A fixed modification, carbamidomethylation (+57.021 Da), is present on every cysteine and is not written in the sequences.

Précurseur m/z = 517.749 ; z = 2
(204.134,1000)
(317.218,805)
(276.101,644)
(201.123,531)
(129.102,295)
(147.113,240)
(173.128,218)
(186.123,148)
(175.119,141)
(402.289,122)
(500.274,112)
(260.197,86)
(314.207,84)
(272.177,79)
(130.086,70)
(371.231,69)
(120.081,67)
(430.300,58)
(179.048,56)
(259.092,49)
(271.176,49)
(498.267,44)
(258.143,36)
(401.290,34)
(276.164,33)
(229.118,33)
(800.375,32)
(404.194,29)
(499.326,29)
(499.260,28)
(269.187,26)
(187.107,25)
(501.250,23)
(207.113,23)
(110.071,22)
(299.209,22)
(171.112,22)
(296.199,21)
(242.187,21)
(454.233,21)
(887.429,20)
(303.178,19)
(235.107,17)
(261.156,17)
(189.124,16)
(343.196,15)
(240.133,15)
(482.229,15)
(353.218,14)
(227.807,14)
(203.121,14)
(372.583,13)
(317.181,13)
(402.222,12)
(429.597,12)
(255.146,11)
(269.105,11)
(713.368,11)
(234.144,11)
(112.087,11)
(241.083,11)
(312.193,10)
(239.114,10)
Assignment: FSSSQPEPR (0.90)
Modified residues: none | Elemental formula: C44H67N13O16 | Protein match: Serine/threonine-protein kinase Chk1 (Chek1, O35280) | Location: 314-322 | Species: Mus musculus | Observed mass: 1033.483 Da
Ion assignments: y1 (175.119); y2 (272.177); y4 (498.267); y6 (713.368); y7 (800.375); y8 (887.429); b2 (235.107); y2-NH3 (255.146); a2 (207.113); R-NH3 immonium (112.087); F immonium (120.081)

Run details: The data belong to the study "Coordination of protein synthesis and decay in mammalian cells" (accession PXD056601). Sample source (organism): Mus musculus. Protease: trypsin. Tandem mass spectra were obtained on Orbitrap Exploris 480 by means of HCD fragmentation.